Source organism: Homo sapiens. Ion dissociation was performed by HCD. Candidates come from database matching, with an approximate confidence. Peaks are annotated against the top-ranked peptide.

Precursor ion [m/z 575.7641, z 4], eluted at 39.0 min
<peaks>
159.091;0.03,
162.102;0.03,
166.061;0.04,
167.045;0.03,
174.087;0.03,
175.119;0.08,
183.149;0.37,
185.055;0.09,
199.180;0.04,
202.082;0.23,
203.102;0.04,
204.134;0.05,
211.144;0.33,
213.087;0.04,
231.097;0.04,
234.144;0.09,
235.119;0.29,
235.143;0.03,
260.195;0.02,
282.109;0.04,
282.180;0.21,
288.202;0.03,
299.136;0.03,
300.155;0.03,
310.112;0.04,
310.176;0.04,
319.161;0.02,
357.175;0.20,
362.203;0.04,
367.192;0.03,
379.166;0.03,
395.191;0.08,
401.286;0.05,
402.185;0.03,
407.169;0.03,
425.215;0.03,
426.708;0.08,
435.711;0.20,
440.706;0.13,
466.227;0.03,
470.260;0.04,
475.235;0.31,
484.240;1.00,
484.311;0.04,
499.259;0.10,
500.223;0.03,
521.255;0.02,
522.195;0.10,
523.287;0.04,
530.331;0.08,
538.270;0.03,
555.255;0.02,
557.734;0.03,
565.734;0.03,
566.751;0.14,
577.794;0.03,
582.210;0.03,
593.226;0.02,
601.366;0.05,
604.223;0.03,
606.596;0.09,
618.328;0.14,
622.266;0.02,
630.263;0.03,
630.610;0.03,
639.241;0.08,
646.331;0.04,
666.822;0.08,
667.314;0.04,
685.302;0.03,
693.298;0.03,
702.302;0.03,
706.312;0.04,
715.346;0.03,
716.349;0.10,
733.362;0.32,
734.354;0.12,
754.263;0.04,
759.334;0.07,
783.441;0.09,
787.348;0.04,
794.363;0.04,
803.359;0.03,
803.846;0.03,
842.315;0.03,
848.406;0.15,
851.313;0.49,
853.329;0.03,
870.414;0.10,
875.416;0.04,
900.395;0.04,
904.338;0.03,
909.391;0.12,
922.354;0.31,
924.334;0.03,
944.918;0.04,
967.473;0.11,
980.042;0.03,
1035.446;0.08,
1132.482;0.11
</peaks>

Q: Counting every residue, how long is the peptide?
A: 21 residues.

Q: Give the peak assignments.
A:
| m/z | ion |
|---|---|
| 484.240 | y8++ |
| 183.149 | int PL-CO |
| 211.144 | int PL |
| 733.362 | y6 |
| 475.235 | y8-H2O++ |
| 235.119 | int PH |
| 202.082 | b2 |
| 282.180 | int PLA |
| 435.711 | y7++ |
| 734.354 | b8-H2O |
| 909.391 | y16++ |
| 967.473 | y8 |
| 522.195 | int PDGHD |
| 499.259 | y4 |
| 870.414 | y7 |
| 606.596 | y16+++ |
| 185.055 | b2-NH3 |
| 234.144 | y2 |
| 395.191 | b4-NH3 |
| 426.708 | y7-H2O++ |
| 794.363 | y14-H2O++ |
| 646.331 | y5 |
| 900.395 | y16-H2O++ |
| 282.109 | b3-NH3 |
| 310.112 | int DGH |
| 944.918 | y17++ |
| 706.312 | y12++ |
| 213.087 | int PD |
| 362.203 | y3 |
| 174.087 | a2 |
| 466.227 | b5-NH3 |
| 803.359 | y14++ |
| 407.169 | int PDGH |
| 367.192 | y6++ |
| 500.223 | int SFHQ |
| 715.346 | y6-H2O |
| 299.136 | b3 |

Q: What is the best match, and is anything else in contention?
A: {"SNPLAPDGHDVDDPHSFHQSK": "very strong"}

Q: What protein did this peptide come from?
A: Protein Red (IK, Q13123), residues 10 to 30.